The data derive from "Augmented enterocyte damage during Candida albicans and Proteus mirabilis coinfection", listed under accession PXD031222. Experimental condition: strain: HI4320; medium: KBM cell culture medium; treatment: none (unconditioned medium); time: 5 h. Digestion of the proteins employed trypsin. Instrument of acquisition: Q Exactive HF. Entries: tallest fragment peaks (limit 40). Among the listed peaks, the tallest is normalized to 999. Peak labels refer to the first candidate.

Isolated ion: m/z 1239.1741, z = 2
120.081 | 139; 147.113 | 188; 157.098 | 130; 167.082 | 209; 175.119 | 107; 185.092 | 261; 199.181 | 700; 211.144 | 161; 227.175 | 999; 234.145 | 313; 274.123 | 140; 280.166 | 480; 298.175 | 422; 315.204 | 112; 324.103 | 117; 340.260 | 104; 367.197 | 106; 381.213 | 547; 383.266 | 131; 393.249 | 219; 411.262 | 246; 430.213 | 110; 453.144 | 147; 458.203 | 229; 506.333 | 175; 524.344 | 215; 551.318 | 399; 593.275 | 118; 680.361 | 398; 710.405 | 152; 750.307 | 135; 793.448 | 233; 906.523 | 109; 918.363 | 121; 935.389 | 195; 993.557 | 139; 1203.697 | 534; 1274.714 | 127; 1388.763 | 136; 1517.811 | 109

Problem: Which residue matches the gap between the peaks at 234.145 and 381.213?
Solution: The gap amounts to 147.068; the matching residue is phenylalanine (F) at residue mass 147.068.

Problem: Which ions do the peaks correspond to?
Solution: 147.113 is y1; 234.145 is y2; 381.213 is y3; 551.318 is y5; 680.361 is y6; 793.448 is y7; 906.523 is y8; 993.557 is y9; 1203.697 is y11; 1388.763 is y13; 1517.811 is y14; 227.175 is b2; 340.260 is b3; 524.344 is b5; 506.333 is b5-H2O; 199.181 is a2; 157.098 is int PS-CO; 167.082 is int PS-H2O; 185.092 is int PS; 211.144 is int LP; 274.123 is int LC[+57.0215]; 280.166 is int LPS-H2O; 298.175 is int LPS; 324.103 is int C[+57.0215]Y; 411.262 is int LLPS; 453.144 is int C[+57.0215]YE; 458.203 is int PSLC[+57.0215]; 750.307 is int PSLC[+57.0215]YE; 120.081 is immonium F

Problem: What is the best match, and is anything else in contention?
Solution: ILLPSLC[+57.0215]YENAPLSLIEGIFSK
Match confidence: near certain, 99%

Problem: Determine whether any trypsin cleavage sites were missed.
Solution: None.